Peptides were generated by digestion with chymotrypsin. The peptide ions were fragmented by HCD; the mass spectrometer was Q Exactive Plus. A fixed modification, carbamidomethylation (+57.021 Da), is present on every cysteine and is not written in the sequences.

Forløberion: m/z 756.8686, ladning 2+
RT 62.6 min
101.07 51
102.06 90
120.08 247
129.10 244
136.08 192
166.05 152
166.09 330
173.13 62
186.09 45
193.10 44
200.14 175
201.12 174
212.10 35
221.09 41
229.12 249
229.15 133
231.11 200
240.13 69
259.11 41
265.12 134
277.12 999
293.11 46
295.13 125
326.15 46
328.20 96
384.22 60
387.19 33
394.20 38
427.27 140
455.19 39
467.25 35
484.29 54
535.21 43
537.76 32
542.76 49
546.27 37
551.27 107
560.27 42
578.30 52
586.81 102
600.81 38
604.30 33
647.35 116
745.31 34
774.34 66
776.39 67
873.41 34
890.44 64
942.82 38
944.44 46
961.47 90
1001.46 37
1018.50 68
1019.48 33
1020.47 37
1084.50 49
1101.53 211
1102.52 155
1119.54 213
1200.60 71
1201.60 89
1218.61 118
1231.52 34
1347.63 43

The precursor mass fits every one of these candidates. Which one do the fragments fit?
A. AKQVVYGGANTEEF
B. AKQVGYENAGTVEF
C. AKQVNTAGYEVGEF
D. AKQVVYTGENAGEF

B: AKQVGYENAGTVEF. Ion types: b and y; matched: 7 for A, 15 for B, 8 for C and 7 for D.

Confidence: 99%
Peak annotations: y1 = 166.09; y2 = 295.13; y3 = 394.20; b2 = 200.14; b3 = 328.20; b4 = 427.27; b5 = 484.29; b6 = 647.35; b7 = 776.39; b8 = 890.44; b9 = 961.47; b10 = 1018.50; b11 = 1119.54; b11^2 = 560.27; b12 = 1218.61; y2-H2O = 277.12; b8-NH3 = 873.41; b9-NH3 = 944.44; b10-NH3 = 1001.46; b11-H2O = 1101.53; b11-NH3 = 1102.52; b11-H2O^2 = 551.27; b12-H2O = 1200.60; b12-H2O^2 = 600.81; internal TV-CO = 173.13; internal NA = 186.09; internal GY-CO = 193.10; internal TV = 201.12; internal GY = 221.09; internal VE = 229.12; internal YE-CO = 265.12; internal YE = 293.11; internal GTVE = 387.19; Imm-Q = 101.07; Imm-E = 102.06; Imm-F = 120.08; Imm-Y = 136.08; b12-H2O+i = 1201.60